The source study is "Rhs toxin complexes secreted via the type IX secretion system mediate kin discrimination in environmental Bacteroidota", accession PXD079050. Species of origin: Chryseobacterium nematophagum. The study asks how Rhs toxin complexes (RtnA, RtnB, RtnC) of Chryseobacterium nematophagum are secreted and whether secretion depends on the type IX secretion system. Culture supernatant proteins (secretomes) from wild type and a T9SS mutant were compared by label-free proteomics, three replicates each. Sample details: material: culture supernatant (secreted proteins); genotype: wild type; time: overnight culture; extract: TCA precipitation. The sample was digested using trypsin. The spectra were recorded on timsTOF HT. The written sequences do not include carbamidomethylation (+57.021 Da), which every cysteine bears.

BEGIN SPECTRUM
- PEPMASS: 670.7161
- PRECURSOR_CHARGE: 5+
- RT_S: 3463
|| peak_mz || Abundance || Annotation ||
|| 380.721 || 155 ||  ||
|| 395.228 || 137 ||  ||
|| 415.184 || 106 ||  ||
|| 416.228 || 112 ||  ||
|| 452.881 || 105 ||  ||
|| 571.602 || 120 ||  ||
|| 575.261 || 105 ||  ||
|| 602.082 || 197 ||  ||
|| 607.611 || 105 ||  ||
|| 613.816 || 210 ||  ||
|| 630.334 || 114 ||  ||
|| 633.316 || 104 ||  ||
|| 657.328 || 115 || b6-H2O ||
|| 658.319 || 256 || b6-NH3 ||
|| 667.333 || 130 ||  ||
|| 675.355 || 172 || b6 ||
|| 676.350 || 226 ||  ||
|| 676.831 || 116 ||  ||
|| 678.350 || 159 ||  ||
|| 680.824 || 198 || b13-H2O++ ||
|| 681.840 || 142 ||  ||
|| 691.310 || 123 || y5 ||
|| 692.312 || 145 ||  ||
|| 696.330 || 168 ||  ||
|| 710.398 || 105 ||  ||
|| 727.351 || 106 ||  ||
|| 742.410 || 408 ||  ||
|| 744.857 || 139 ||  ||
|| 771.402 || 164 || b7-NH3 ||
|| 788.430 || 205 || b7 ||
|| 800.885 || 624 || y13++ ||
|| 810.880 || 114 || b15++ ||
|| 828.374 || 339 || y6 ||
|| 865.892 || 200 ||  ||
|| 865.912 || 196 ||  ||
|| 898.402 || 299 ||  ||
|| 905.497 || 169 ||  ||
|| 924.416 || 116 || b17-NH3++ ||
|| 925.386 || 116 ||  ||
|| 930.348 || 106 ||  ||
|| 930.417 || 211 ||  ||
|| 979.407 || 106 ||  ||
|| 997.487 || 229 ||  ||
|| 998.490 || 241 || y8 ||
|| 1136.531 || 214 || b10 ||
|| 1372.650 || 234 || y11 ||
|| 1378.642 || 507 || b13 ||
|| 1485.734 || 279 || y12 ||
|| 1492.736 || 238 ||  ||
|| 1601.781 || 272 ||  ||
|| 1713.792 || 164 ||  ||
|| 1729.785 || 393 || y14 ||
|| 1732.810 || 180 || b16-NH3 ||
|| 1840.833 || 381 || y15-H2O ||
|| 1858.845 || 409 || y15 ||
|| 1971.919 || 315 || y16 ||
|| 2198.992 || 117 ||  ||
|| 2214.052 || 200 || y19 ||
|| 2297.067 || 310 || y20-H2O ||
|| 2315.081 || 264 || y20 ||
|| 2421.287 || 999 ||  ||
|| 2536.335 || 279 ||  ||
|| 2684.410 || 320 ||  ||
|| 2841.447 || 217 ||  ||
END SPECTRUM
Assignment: QGKVDFISCTGANLEEDLM[+15.9949]NLVAHSHYER
How sure: high
Formula: C142H221N41O49S2 | Matched intensity: 45% | Cleavages seen: 13 of 28 | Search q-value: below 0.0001